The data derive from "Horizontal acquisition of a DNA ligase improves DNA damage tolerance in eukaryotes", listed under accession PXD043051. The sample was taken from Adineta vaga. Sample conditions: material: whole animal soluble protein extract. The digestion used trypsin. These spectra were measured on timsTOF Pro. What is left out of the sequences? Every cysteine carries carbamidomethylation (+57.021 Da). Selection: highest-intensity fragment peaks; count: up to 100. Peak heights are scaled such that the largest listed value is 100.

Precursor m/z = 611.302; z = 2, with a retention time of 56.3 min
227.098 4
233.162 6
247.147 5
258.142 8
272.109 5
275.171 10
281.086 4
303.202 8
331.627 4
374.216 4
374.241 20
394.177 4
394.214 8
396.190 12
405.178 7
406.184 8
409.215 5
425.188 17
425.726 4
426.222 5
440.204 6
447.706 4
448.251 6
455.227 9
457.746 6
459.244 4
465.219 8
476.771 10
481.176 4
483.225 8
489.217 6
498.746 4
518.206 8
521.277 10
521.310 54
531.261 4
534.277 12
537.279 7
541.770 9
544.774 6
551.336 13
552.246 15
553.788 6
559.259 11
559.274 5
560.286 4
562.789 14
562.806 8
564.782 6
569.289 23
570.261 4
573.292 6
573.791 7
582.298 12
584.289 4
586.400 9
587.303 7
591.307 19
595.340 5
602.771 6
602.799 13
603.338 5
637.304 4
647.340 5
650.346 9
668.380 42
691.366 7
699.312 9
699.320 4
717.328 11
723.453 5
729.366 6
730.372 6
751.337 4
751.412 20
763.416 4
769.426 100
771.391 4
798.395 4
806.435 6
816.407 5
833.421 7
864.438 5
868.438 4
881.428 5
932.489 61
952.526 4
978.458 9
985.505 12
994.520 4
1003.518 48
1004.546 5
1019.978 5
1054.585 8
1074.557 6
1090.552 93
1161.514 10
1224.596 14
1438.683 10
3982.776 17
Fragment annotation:
258.142 y(2)-NH3
272.109 b(3)-H2O
275.171 y(2)
374.241 y(3)
394.214 int(FFV)
396.190 int(TFF)
457.746 y(7)-H2O^2
483.225 int(AYTF)
521.310 y(4)
559.259 int(YTFF)
602.799 parent-NH3^2
668.380 y(5)
751.412 y(6)-H2O
769.426 y(6)
932.489 y(7)
985.505 y(8)-H2O
1003.518 y(8)
1090.552 y(9)
Best hit: MSAYTFFVQK
Posterior probability: 99%
Could also be: none
Elemental formula: C58H84N12O15S
Matched intensity: 47%
Bonds covered: 8 of 9
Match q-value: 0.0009